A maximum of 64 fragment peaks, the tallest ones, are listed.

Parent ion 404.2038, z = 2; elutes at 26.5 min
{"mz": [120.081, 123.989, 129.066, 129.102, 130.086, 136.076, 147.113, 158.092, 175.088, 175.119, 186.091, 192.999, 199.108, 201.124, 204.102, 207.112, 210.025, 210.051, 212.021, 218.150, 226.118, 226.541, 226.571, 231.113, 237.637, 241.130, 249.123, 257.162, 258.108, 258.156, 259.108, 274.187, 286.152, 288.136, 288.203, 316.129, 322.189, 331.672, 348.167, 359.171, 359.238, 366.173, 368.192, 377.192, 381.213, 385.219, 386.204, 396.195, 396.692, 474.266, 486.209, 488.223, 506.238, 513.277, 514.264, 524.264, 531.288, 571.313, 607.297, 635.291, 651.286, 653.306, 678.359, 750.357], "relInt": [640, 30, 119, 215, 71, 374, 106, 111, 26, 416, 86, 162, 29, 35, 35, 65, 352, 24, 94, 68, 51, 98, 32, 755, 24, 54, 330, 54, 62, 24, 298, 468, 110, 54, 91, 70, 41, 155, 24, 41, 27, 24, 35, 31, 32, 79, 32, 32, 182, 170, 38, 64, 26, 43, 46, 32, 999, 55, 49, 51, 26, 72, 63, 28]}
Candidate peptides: {"EFGAEVR": 0.99}
Modifications: none
Explained intensity: 49%
Backbone bonds with an ion: 5 of 6
From protein: Uncharacterized protein (Ferpe_1924, H9UEN0)
Organism: Fervidobacterium pennivorans
Measured neutral mass: 806.393 Da
Termini: one end was not made by the enzyme
Assignments: 175.119 -> y1, 274.187 -> y2, 474.266 -> y4, 237.637 -> y4^2, 531.288 -> y5, 678.359 -> y6, 158.092 -> y1-NH3, 257.162 -> y2-NH3, 385.219 -> y3-H2O, 386.204 -> y3-NH3, 513.277 -> y5-H2O, 514.264 -> y5-NH3, 259.108 -> b2-H2O, 316.129 -> b3-H2O, 249.123 -> a2, 129.066 -> int(GA), 258.108 -> int(GAE), 120.081 -> F immonium

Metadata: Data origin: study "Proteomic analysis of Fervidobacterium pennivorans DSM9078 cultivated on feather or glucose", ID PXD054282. Origin (species): Fervidobacterium pennivorans DSM 9078. Sample conditions: strain: DSM 9078; genome: CP003260. The proteins had been digested by trypsin. The peptides were measured on Orbitrap Exploris 480.